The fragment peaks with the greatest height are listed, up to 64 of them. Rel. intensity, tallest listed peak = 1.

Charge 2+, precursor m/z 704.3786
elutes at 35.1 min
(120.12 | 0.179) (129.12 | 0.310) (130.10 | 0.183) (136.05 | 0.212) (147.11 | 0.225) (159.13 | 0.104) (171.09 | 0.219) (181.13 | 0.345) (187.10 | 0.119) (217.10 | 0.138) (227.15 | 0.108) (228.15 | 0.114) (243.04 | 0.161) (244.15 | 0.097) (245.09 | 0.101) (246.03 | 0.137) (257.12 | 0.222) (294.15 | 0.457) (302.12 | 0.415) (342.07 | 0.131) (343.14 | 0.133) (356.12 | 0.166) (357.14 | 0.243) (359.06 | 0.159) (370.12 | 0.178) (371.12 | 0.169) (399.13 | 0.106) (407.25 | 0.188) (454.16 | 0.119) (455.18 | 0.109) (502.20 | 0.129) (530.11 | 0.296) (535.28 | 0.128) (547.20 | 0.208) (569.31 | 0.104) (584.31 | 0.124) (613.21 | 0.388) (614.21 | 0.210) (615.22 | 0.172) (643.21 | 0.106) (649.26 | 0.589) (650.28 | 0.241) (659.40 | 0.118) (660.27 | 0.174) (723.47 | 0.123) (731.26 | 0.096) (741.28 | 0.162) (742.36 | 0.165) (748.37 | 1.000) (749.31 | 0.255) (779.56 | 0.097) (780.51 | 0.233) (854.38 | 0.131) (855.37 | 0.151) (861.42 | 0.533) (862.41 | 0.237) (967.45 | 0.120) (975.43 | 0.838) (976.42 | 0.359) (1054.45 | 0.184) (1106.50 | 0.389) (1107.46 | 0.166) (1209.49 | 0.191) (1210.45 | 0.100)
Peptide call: LGMMNLVNQLFK
Confidence in the match: 99%
Chemical formula: C63H106N16O16S2
Theoretical neutral mass: 1406.7414 Da
Mass error: +0.9 ppm
Explained intensity: 57%
Cleavages seen: 10 of 11
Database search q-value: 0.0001
Protein match: PCI domain-containing protein 2 homolog (PCID2, Q9VTL1)
Position in protein: 164-175
Protein's organism: Drosophila melanogaster
Measured neutral mass: 1406.743 Da
Order not fixed by the main ion series: L1-G2
Explained peaks: 120.12 = imm(F); 129.12 = y1-H2O; 147.11 = y1; 171.09 = b2; 294.15 = y2; 302.12 = b3; 407.25 = y3; 530.11 = b5-NH3; 535.28 = y4; 547.20 = b5; 643.21 = b6-NH3; 649.26 = y5; 650.28 = y5 13C; 660.27 = b6; 741.28 = b7-H2O; 742.36 = b7-NH3; 748.37 = y6; 749.31 = y6 13C; 855.37 = b8-H2O; 861.42 = y7; 862.41 = y7 13C; 975.43 = y8; 976.42 = y8 13C; 1106.50 = y9; 1107.46 = y9 13C

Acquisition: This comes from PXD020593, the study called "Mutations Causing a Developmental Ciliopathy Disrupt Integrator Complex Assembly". The study's record names Drosophila melanogaster and Homo sapiens. Sample conditions: strain: S2. Cleavage enzyme: trypsin. Tandem mass spectra were obtained on Orbitrap Fusion. Fragment tolerance: 0.5 m/z.